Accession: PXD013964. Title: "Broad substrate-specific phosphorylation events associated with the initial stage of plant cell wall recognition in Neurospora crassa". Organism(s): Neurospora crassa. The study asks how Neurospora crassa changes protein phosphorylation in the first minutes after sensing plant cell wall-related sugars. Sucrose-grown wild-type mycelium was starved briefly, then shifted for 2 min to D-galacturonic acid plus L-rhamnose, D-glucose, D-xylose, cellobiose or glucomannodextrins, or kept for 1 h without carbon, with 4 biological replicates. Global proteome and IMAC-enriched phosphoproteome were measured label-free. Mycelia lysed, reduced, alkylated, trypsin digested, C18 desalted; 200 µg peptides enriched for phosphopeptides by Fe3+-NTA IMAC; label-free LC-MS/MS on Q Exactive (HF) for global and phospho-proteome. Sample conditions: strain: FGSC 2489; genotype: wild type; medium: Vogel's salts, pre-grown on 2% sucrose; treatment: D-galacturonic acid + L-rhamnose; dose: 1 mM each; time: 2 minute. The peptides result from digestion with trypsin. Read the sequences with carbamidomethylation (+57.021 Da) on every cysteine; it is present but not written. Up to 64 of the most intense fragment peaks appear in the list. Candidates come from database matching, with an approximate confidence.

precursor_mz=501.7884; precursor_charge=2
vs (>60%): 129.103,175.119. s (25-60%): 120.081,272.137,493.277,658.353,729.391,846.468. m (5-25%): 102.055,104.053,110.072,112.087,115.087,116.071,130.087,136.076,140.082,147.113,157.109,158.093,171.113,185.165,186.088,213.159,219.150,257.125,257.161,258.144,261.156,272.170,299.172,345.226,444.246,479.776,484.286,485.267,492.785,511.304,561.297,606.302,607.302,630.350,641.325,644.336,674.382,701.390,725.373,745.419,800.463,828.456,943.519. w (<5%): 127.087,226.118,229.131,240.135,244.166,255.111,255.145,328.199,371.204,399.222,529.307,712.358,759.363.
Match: RTALSEAVR - very strong
Mods: none
Theoretical neutral mass: 1001.5618 Da
Mass error: +0.5 ppm
Share of listed intensity explained: 49%
Bond coverage: 8 of 8
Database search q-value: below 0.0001
From protein: Enoyl-CoA hydratase (NCU09058, Q7S1U1)
Precursor neutral mass: 1001.562 Da
Assigned peaks:
  175.12 y1
  493.28 parent-NH3²⁺
  658.35 b6
  729.39 b7
  846.47 y8
  158.09 y1-NH3
  345.23 y3
  492.79 parent-H2O²⁺
  745.42 y7
  157.11 y1-H2O
  800.46 a8
  828.46 b8
  561.30 y5
  112.09 R-NH3 immonium
  257.16 y2-NH3
  641.33 b6-NH3
  701.39 a7
  102.06 E immonium
  171.11 AV internal
  674.38 y6
  511.30 b5-H2O
  712.36 b7-NH3
  328.20 y3-NH3
  529.31 b5